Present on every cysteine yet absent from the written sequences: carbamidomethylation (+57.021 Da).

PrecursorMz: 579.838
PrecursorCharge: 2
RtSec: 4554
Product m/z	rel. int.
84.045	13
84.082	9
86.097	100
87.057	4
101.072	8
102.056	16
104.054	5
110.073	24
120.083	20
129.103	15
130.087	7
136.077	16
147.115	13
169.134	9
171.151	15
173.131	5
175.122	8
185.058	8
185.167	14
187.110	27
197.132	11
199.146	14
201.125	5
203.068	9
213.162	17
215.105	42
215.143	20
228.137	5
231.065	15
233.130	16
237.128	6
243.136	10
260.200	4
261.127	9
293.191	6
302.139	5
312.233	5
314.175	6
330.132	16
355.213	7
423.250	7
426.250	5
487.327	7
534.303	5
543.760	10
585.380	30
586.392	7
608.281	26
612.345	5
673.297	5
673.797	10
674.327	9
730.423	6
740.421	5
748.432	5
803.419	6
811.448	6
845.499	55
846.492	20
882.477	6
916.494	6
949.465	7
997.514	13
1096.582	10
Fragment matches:
y(1)	175.122
y(5)	585.380
y(5)(2+)	293.191
y(6)	748.432
y(7)	845.499
y(7)(2+)	423.250
b(2)	215.105
b(3)	314.175
y(6)-H2O	730.423
a(2)	187.110
imm(L/I)	86.097
imm(Y)	136.077
Likeliest peptide: DVVPYPISLR
Estimated probability: 98%
Theoretical neutral mass: 1157.6445 Da | Share of listed intensity explained: 37% | Cleavages seen: 5 of 9 | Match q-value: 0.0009 | Neutral mass: 1157.661 Da

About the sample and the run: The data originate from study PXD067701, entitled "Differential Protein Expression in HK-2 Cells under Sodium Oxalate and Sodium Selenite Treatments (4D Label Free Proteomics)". The biological material was derived from Homo sapiens. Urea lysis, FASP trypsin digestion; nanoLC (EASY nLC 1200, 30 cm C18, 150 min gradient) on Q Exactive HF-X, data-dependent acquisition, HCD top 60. Experimental condition: strain: HK-2; material: cells. Proteolytic enzyme: trypsin. The technique used to fragment the peptides was HCD.